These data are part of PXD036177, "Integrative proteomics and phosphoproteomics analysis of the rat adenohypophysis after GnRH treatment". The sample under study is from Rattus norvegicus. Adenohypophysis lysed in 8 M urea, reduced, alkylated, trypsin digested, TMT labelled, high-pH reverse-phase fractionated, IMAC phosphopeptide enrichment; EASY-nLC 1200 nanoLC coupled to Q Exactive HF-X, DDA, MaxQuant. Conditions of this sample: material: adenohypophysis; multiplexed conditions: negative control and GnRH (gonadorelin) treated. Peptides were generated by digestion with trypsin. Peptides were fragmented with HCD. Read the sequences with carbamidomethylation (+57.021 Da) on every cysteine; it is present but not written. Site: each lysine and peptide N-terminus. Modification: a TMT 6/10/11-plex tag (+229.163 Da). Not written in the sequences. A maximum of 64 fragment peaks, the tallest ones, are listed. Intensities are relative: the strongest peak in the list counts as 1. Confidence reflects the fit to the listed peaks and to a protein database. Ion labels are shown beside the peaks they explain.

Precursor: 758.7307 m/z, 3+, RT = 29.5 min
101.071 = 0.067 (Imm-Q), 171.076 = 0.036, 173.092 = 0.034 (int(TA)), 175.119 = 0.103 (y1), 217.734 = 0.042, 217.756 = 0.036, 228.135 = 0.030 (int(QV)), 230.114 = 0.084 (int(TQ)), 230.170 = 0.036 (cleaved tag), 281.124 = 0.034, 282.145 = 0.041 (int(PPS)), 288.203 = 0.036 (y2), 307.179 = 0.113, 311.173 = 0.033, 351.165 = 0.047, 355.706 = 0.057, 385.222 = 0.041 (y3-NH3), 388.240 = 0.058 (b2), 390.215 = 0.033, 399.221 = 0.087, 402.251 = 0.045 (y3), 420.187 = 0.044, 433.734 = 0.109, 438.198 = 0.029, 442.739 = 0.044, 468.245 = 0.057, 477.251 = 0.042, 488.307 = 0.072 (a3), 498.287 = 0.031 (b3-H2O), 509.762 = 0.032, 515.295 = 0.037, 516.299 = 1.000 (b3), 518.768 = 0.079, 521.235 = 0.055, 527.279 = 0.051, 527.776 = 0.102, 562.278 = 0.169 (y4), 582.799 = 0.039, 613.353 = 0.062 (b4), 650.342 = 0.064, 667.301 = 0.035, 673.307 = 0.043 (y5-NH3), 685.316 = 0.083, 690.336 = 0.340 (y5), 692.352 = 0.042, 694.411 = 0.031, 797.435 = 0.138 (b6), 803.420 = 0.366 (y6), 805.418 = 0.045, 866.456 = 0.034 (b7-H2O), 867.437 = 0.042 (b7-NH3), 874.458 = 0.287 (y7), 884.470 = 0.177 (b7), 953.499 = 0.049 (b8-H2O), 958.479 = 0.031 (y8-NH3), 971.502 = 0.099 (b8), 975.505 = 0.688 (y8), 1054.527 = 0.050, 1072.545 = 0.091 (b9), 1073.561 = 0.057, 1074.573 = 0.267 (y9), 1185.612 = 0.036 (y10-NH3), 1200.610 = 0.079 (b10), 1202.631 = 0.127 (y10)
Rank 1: ASQPPSSSTQVTAIQCNIR
Confidence in the match: confident, 99%
Elemental formula: C91[13C]4H161N28[15N]O33S | Calculated monoisotopic mass: 2273.1637 Da | Mass error: +2.9 ppm | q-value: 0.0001 | Precursor neutral mass: 2273.170 Da | Order not fixed by the main ion series: A1-S2, P5-S6